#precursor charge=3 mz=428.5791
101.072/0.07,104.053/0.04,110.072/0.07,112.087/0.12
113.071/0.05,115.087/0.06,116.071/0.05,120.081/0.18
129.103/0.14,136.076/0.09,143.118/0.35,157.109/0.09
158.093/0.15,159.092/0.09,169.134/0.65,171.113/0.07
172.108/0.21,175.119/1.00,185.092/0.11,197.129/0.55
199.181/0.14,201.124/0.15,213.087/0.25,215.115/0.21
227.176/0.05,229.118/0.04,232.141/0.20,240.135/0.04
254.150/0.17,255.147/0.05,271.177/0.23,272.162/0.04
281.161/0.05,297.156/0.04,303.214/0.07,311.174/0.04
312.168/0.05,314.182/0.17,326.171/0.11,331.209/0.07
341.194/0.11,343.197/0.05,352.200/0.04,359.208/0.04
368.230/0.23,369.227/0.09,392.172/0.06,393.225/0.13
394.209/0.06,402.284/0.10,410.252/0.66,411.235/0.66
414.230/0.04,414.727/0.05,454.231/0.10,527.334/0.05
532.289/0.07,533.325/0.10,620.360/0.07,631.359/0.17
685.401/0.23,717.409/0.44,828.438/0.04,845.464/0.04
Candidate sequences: {"IPDLQPSMVKR": 0.90}
Mods: none
Molecular formula: C56H98N16O16S
Monoisotopic mass: 1282.7067 Da
Error: +6.8 ppm
Explained intensity: 27%
Bonds covered: 8 of 10
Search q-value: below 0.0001
Organism: Neurospora crassa
Observed mass: 1282.715 Da
Order not shown by the fragments: I1-D3
Fragment ions: y1 175.119, y2 303.214, y3 402.284, y4 533.325, y5 620.360, y6 717.409, y6++ 359.208, y7 845.464, b3 326.171, y1-H2O 157.109, y1-NH3 158.093, y7-NH3 828.438, y7-H2O++ 414.230, y7-NH3++ 414.727, internal PDLQ 454.231, immonium Q 101.072, immonium M 104.053, immonium R-NH3 112.087

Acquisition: The sample comes from Neurospora crassa. Experimental condition: strain: FGSC 2489; genotype: wild type; medium: Vogel's salts, pre-grown on 2% sucrose; treatment: D-galacturonic acid + L-rhamnose; dose: 1 mM each; time: 2 minute. The digesting enzyme was trypsin. These spectra were measured on Q Exactive.